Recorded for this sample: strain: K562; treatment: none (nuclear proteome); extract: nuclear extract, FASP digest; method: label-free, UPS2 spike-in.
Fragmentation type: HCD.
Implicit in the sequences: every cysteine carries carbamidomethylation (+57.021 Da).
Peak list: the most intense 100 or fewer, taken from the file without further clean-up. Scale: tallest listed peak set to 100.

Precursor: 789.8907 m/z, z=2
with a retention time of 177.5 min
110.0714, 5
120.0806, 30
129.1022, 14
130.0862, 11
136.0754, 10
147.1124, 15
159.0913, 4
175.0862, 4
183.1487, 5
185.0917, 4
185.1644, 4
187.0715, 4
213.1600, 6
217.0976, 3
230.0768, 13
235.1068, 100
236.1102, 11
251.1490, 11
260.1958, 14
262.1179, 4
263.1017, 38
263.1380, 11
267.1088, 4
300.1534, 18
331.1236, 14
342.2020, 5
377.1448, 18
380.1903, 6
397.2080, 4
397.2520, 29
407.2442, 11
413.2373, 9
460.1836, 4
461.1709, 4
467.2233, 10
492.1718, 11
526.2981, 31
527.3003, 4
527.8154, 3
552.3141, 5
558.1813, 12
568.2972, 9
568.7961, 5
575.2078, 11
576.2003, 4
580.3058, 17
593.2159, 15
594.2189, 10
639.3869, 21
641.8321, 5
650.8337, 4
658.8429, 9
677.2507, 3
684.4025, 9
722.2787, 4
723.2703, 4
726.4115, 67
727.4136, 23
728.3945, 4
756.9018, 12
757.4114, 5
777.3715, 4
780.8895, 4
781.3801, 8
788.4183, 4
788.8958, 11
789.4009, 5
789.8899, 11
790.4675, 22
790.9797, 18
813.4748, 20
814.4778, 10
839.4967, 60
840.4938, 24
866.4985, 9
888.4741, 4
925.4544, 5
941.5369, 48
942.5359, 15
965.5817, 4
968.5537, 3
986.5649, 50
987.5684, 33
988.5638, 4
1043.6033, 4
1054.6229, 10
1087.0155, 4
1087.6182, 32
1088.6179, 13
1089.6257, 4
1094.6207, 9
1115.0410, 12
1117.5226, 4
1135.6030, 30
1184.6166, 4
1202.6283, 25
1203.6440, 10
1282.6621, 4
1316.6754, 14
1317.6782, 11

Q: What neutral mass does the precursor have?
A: Evaluating 2 × (m/z − 1.00728) gives 1577.767 Da.

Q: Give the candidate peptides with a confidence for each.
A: DFNDTFLSIEHLK
Confidence: 0.99
Close rivals: none close

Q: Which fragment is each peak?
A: 235.1068: a2, 726.4115: y6, 839.4967: y7, 986.5649: y8, 263.1017: b2, 987.5684: y8 isotope, 1087.6182: y9, 526.2981: y4, 120.0806: imm F, 397.2520: y3, 1202.6283: y10, 840.4938: y7 isotope, 727.4136: y6 isotope, 639.3869: y5, 377.1448: b3, 147.1124: y1, 593.2159: b5, 260.1958: y2, 331.1236: NDT internal, 129.1022: y1-H2O, 1316.6754: y11, 1088.6179: y9 isotope, 230.0768: ND internal, 1317.6782: y11 isotope, 251.1490: HL internal, 575.2078: b5-H2O, 236.1102: a2 isotope, 789.8899: precursor^2+, 130.0862: y1-NH3, 492.1718: b4, 467.2233: SIEH internal, 594.2189: b5 isotope, 658.8429: y11^2+, 781.3801: precursor-NH3^2+, 380.1903: IEH internal, 110.0714: imm H, 527.3003: y4 isotope, 1184.6166: y10-H2O, 267.1088: EH internal, 1089.6257: y9 2nd isotope, 780.8895: precursor-H2O^2+, 988.5638: y8 2nd isotope, 262.1179: FN internal, 722.2787: b6-H2O, 968.5537: y8-H2O

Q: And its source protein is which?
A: RNA helicase aquarius (AQR, O60306), residues 713 to 725.

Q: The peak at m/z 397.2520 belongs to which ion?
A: That peak, m/z 397.2520, is y3: the last 3 residues (HLK), charge 1+.